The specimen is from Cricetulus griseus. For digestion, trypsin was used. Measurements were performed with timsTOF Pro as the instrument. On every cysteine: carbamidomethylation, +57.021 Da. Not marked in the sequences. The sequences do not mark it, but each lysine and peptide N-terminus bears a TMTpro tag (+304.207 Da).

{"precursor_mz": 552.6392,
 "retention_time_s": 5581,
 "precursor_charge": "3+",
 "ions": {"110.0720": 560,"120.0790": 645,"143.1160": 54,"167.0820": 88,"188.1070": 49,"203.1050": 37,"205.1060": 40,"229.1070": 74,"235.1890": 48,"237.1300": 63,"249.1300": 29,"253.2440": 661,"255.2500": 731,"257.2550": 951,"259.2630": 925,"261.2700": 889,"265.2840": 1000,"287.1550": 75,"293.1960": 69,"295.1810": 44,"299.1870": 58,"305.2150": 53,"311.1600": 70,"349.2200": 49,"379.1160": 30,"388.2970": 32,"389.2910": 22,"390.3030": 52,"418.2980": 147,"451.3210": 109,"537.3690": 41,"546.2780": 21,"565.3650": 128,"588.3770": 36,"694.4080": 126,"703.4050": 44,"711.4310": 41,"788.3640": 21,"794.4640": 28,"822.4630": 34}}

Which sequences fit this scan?
IFEQMDHK
Posterior probability: 0.99

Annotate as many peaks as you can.
mz,ion
110.07,immonium H
120.08,immonium F
305.22,cleaved tag
390.30,a1
418.30,b1
451.32,y1
537.37,a2
546.28,y6++
565.37,b2
588.38,y2
694.41,b3
703.41,y3
822.46,b4